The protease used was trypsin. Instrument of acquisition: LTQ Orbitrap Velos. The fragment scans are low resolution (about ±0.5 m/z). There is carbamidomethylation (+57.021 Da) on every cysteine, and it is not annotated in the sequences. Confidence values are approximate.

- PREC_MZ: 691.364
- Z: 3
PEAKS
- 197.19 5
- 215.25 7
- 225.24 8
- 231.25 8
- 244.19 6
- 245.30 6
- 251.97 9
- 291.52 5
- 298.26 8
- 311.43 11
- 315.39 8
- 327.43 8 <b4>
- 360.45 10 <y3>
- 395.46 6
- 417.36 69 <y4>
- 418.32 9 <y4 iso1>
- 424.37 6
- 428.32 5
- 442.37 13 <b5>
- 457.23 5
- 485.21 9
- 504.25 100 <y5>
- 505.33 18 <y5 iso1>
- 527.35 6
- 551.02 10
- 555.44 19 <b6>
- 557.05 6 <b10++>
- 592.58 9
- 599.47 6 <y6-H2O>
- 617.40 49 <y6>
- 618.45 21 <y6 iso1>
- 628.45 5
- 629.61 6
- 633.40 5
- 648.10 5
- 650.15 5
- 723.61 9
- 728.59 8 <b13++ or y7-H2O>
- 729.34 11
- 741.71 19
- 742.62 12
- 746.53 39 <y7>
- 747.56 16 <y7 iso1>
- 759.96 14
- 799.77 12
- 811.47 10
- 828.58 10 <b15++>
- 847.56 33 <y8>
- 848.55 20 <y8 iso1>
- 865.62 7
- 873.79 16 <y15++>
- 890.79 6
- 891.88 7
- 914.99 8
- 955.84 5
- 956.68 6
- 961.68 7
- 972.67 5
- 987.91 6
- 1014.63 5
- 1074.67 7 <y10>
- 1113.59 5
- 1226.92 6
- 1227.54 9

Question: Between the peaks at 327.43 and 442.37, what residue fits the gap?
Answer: The residue matching the gap of 114.94 is aspartate (D), residue mass 115.03.

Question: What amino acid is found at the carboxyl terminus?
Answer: R, arginine.

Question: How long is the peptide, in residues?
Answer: A total of 19 residues.

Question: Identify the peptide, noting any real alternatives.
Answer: {"VGLGDIWKENLTELSGGQR": "99%"}